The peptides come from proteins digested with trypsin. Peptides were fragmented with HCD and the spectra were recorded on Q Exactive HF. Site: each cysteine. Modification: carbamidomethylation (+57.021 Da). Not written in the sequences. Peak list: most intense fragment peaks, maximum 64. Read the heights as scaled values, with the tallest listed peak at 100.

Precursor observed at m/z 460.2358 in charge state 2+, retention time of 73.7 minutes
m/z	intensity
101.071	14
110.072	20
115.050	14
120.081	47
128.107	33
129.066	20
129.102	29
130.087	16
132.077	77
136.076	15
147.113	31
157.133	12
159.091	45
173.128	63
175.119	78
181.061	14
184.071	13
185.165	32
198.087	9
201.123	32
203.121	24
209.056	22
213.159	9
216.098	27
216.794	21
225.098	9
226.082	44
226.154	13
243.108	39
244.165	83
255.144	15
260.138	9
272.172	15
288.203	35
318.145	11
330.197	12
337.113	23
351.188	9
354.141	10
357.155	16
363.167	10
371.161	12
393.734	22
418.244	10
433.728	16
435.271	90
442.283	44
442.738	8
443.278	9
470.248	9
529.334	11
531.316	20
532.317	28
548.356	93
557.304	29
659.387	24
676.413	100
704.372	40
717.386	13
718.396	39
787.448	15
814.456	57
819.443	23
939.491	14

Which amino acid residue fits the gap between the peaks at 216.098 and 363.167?
A difference of 147.069 is observed; it matches phenylalanine (F), residue mass 147.068.

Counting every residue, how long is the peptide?
It contains 8 residues.

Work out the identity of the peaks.
y1+ 175.119, imm. F 120.081, y6+ 704.372, y5+ 557.304, b2+ 216.098, y2+ 272.172, y2-NH3+ 255.144, b3+ 363.167, b2-H2O+ 198.087

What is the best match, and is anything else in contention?
#1 TNFDGLPR: 99%

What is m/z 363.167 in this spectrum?
The signal at m/z 363.167 corresponds to b3+, namely the first 3 residues (TNF), charge 1+.

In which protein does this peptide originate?
FSD1-like protein (FSD1L, Q9BXM9), residues 237 to 244.